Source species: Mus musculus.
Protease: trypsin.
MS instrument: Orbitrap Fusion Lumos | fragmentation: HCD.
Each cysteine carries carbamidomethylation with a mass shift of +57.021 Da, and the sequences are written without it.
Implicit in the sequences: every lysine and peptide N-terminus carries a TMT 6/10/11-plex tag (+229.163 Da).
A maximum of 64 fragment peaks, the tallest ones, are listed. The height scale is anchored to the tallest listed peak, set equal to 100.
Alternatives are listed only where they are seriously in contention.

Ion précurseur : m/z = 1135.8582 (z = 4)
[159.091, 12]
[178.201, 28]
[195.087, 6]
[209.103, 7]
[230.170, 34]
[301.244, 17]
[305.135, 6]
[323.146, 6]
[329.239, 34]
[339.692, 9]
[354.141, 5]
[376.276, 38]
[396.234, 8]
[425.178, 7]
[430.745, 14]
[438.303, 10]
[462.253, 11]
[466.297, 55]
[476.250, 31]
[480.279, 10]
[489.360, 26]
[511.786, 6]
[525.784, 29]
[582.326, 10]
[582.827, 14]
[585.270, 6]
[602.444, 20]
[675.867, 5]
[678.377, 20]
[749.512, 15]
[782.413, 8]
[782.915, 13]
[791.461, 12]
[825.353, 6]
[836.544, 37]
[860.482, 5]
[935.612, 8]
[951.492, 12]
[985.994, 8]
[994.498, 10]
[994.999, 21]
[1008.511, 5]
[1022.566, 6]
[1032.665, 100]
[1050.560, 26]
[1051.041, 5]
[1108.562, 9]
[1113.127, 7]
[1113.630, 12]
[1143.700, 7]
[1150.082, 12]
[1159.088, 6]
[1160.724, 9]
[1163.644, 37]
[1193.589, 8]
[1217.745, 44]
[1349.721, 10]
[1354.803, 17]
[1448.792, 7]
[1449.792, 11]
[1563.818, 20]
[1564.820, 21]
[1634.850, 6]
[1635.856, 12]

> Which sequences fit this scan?
VHPDLCVIWVDAHTDINTPLTTSSGNLHGQPVSFLLK, 99%

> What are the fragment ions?
376.28,y1
489.36,y2
602.44,y3
749.51,y4
836.54,y5
935.61,y6
1032.67,y7
1160.72,y8
1217.75,y9
1354.80,y10
1113.13,y19^2+
329.24,b1
466.30,b2
678.38,b4
339.69,b4^2+
791.46,b5
396.23,b5^2+
951.49,b6
476.25,b6^2+
1050.56,b7
525.78,b7^2+
1163.64,b8
582.33,b8^2+
1349.72,b9
1448.79,b10
1563.82,b11
782.41,b11^2+
1634.85,b12
994.50,b15^2+
1051.04,b16^2+
1108.56,b28^3+
1143.70,y8-17
1150.08,b18-17^2+
301.24,a1
438.30,a2
1022.57,a7
195.09,internal HG
209.10,internal AH
323.15,internal HGQ
354.14,internal HTD
425.18,internal DAHT
585.27,internal PDLCV
159.09,Imm-W
230.17,cleaved tag
782.92,b11^2+ isotope
995.00,b15^2+ isotope
1113.63,y19^2+ isotope
1449.79,b10 isotope
1564.82,b11 isotope
1635.86,b12 isotope